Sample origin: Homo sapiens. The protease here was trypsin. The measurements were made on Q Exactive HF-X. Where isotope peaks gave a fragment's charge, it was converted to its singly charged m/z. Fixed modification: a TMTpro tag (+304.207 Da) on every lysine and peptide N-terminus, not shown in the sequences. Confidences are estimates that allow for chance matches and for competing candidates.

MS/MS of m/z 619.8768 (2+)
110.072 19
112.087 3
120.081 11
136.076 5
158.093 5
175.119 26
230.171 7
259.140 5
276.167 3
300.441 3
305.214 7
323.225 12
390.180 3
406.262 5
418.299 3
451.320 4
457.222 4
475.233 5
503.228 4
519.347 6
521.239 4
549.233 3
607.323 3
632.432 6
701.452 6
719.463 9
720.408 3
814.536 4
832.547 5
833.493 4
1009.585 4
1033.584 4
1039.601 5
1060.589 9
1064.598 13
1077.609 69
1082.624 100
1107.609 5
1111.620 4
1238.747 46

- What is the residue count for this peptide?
  The peptide has 8 residues.

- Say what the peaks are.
  y1 at 175.119 | y2 at 276.167 | y5 at 607.323 | y6 at 720.408 | y7 at 833.493 | b1 at 406.262 | b2 at 519.347 | b3 at 632.432 | b4 at 719.463 | b5 at 832.547 | y1-NH3 at 158.093 | y2-NH3 at 259.140 | y3-NH3 at 390.180 | b4-H2O at 701.452 | b5-H2O at 814.536 | precursor at 1238.747 | R-NH3 immonium at 112.087 | tag ion at 305.214

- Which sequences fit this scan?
  TILSLMTR
Posterior probability: 0.99

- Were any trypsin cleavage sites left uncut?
  Missed cleavages: none.